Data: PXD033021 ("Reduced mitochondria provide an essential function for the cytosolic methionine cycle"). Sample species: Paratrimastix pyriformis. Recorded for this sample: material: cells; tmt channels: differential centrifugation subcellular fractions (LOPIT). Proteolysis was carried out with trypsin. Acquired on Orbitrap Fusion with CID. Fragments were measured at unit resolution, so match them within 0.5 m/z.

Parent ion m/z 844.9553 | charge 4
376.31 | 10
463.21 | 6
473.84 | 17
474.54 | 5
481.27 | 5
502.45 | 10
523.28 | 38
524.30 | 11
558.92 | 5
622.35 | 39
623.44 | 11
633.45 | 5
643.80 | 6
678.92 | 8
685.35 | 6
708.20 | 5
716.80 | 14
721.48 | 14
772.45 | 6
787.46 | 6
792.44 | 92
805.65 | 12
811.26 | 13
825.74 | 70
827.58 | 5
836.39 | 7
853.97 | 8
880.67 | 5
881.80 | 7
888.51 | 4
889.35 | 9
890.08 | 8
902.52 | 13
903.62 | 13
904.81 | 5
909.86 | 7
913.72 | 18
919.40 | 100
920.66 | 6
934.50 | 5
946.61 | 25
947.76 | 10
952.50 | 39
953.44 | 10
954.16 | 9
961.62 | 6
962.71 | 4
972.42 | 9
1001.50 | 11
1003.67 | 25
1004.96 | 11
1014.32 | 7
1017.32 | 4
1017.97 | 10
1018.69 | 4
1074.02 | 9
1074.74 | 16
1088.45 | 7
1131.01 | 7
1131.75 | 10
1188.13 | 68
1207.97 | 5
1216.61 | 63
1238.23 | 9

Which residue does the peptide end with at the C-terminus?
K (lysine).

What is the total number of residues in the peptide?
The peptide is 25 residues long.

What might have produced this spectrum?
1) [+229.1629]-ENIEYHSALEQYAQQLNLGPQVVFK[+229.1629] (99%)

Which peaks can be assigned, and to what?
376.31 → y_1+
473.84 → y_6++
502.45 → y_7++
523.28 → y_2+
524.30 → y_2+ isotope
558.92 → y_8++
622.35 → y_3+
623.44 → y_3+ isotope
643.80 → b_9++
721.48 → y_4+
772.45 → b_11++
853.97 → b_12++
889.35 → b_13++
946.61 → y_6+
947.76 → y_6+ isotope
1003.67 → y_7+
1017.97 → b_15++
1074.02 → b_16++
1131.01 → b_17++

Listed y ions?
y1, y2, y3, y4, y6, y7 and y8.